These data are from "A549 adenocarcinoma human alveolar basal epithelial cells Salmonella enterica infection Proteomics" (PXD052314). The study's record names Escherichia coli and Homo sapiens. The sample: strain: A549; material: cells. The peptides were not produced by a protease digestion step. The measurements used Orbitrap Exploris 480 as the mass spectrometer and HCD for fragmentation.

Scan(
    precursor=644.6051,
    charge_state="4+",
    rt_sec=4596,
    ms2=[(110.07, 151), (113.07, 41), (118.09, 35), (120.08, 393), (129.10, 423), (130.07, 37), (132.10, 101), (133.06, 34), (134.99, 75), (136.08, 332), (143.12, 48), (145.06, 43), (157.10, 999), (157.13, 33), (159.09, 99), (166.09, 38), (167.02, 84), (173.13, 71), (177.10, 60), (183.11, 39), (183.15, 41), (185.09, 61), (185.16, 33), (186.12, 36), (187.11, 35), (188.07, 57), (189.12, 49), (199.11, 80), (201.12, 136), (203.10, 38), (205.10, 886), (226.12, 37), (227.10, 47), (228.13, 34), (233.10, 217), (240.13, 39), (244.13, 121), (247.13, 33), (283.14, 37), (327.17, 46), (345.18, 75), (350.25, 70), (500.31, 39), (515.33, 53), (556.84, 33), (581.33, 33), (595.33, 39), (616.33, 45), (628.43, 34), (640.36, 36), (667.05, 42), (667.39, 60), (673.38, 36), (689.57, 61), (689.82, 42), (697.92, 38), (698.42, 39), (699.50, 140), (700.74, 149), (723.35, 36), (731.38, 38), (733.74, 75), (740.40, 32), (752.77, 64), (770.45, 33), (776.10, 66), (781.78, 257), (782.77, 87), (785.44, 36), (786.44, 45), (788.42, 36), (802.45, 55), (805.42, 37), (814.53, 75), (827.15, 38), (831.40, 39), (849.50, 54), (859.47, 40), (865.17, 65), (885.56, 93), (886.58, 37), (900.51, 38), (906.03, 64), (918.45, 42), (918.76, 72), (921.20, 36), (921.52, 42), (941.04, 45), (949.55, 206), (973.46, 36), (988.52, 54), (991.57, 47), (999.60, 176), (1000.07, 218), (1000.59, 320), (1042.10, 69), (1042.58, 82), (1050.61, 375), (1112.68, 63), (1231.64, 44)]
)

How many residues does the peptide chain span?
Its length is 24 residues.

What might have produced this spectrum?
TMSGVTTSLRFPGQLNADLRKLAV
Match probability: 0.99

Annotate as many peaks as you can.
157.10 is internal GV; 205.10 is a(2); 129.10 is internal GV-CO; 120.08 is imm(F); 1050.61 is y(19)²⁺; 1000.59 is y(18)²⁺ M+1; 781.78 is y(22)³⁺; 1000.07 is y(18)²⁺; 233.10 is b(2); 949.55 is y(17)²⁺; 999.60 is y(9); 700.74 is y(19)³⁺; 699.50 is y(6); 201.12 is internal VT; 244.13 is internal SGV; 885.56 is y(8); 345.18 is internal SGVT; 814.53 is y(7); 173.13 is internal VT-CO; 350.25 is y(6)²⁺; 1042.10 is y(19)-NH3²⁺; 752.77 is y(21)³⁺; 906.03 is y(16)²⁺; 1112.68 is y(10); 185.09 is internal TT-H2O; 667.39 is y(18)³⁺ M+1; 849.50 is y(15)²⁺; 189.12 is y(2); 991.57 is y(18)-NH3²⁺; 941.04 is y(17)-NH3²⁺; 145.06 is internal SG; 667.05 is y(18)³⁺; 698.42 is y(13)²⁺ M+1; 500.31 is y(9)²⁺; 183.11 is internal VT-H2O; 203.10 is internal TT; 697.92 is y(13)²⁺; 226.12 is internal SGV-H2O; 283.14 is internal PGQ; 723.35 is b(14)-H2O²⁺; 118.09 is y(1); 228.13 is internal LN; 556.84 is y(10)²⁺

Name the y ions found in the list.
y1, y2, y6, y7, y8, y9, y10, y13, y15, y16, y17, y18, y19, y21 and y22.